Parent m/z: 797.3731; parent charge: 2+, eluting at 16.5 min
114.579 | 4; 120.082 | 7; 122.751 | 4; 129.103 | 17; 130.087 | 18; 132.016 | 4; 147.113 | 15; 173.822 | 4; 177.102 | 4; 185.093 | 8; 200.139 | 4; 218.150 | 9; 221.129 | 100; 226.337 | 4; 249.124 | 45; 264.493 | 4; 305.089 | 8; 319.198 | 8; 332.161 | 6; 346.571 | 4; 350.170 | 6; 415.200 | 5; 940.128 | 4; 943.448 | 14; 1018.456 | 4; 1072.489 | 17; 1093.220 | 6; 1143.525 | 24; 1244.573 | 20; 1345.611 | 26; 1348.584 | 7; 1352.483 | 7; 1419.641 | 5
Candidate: TFTTAETTTNANTAK and a sodium ion in place of a proton (+21.982 Da), position not fixed by the fragments
Reliability: fairly high
Protein's organism: Sordaria macrospora
Explained peaks:
114.579 | 4 (?); 120.082 | 7 (Imm-F); 122.751 | 4 (?); 129.103 | 17 (y1-H2O); 130.087 | 18 (y1-NH3); 132.016 | 4 (?); 147.113 | 15 (y1); 173.822 | 4 (?); 177.102 | 4 (?); 185.093 | 8 (?); 200.139 | 4 (y2-H2O); 218.150 | 9 (y2); 221.129 | 100 (a2); 226.337 | 4 (?); 249.124 | 45 (b2); 264.493 | 4 (?); 305.089 | 8 (?); 319.198 | 8 (y3); 332.161 | 6 (b3-H2O); 346.571 | 4 (?); 350.170 | 6 (b3); 415.200 | 5 (?); 940.128 | 4 (?); 943.448 | 14 (?); 1018.456 | 4 (?); 1072.489 | 17 (y10); 1093.220 | 6 (?); 1143.525 | 24 (y11); 1244.573 | 20 (y12); 1345.611 | 26 (y13); 1348.584 | 7 (?); 1352.483 | 7 (?); 1419.641 | 5 (?)

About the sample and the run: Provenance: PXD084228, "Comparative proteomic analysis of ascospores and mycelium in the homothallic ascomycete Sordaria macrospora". Biological source: Sordaria macrospora. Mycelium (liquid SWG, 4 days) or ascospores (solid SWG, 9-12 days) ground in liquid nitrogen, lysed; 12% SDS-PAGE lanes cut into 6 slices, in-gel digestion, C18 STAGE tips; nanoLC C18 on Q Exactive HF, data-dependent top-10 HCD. Proteolysis: trypsin. Instrument: Q Exactive HF; fragmentation: HCD.